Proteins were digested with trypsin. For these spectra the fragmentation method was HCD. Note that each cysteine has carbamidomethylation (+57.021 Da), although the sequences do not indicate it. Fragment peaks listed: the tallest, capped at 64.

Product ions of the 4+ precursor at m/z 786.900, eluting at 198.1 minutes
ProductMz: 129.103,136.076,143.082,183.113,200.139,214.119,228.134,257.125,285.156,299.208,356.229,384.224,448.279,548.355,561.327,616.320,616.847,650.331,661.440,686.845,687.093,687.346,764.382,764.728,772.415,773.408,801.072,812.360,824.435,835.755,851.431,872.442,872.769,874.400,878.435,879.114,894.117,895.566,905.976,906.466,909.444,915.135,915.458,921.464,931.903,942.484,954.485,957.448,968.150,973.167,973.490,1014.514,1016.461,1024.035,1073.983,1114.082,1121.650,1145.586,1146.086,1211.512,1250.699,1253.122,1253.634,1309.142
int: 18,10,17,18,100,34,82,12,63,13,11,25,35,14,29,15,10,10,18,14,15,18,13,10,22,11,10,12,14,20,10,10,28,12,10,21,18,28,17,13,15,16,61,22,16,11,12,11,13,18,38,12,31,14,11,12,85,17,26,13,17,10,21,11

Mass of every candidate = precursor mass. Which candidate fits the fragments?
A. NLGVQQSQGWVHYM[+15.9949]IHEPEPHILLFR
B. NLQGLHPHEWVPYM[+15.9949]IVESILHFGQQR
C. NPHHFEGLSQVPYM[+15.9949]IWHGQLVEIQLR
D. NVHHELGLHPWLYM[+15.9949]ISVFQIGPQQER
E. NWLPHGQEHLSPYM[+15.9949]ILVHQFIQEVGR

Chosen: A (NLGVQQSQGWVHYM[+15.9949]IHEPEPHILLFR).

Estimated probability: 99%
Annotation:
* 136.076 = immonium Y
* 200.139 = a2
* 228.134 = b2
* 257.125 = QQ internal
* 285.156 = b3
* 356.229 = a4
* 384.224 = b4
* 448.279 = y7(2+)
* 548.355 = y4
* 561.327 = y9(2+)
* 616.847 = y10-18(2+)
* 661.440 = y5
* 824.435 = y13(2+)
* 835.755 = y20(3+)
* 878.435 = y21(3+)
* 905.976 = y14(2+)
* 973.167 = y24(3+)
* 1024.035 = y16(2+)
* 1121.650 = y9
* 1145.586 = y18(2+)
* 1146.086 = y18(2+) 13C
* 1250.699 = y10
* 1253.122 = y20(2+)
* 1253.634 = y20(2+) 13C